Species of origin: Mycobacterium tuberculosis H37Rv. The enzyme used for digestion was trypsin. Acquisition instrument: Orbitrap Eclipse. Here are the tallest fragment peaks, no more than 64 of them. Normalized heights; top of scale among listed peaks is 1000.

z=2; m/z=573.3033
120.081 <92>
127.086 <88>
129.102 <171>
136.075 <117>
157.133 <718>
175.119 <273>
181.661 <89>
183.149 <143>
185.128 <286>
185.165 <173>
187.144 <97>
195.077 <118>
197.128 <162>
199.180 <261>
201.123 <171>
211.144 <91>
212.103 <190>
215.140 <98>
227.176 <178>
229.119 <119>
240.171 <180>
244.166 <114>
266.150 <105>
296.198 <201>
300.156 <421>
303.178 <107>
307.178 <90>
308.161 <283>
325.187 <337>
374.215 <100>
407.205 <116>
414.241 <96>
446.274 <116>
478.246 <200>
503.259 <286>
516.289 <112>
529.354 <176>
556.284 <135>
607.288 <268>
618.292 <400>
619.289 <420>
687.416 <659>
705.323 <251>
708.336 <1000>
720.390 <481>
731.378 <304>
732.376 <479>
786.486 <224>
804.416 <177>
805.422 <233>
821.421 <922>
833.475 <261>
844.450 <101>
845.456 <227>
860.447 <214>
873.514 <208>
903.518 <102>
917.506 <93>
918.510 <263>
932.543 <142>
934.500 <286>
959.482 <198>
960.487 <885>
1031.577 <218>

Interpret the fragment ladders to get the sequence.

Precursor (2+) at m/z 573.3033: neutral mass 1144.592 Da.

y ladder (C-terminus first), start = water + proton (19.018):
y1 175.119: +156.101 = R
y3 407.205: +232.086 = maybe M + T; order not shown
y4 478.246: +71.041 = A
y5 607.288: +129.042 = E
y6 708.336: +101.048 = T
y7 821.421: +113.085 = L/I
y8 934.500: +113.079 = L/I
Whole peptide (MH+) minus the last y ion: 211.10 = maybe N + P; order not shown

b ions: N-terminus first, starting mass one proton (1.007):
b2 212.103: +211.096 = maybe N + P; order not shown
b3 325.187: +113.084 = L/I

Partial sequence: (211.096 Da)LLTEA(232.086 Da)R. Read L as L or I.

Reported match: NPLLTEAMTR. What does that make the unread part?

211.096 Da is NP, whose residues add up to 211.096.
232.086 Da is MT, whose residues add up to 232.088.
The peptide's calculated mass is 1144.591 Da.

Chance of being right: 99%
Fragment ions: y1 (175.119), b2-NH3 (195.077), b2 (212.103), b3-H2O (307.178), b3-NH3 (308.161), b3 (325.187), y3 (407.205), y4 (478.246), y5 (607.288), y6 (708.336), y7 (821.421), y8 (934.500)
Probable co-eluting peptide: AIDLIDEAGAR, charge 2, m/z 572.30; its peaks: b2 (185.128), b3 (300.156), y3 (303.178), y4 (374.215), y5 (503.259), y8 (844.450), y9 (959.482)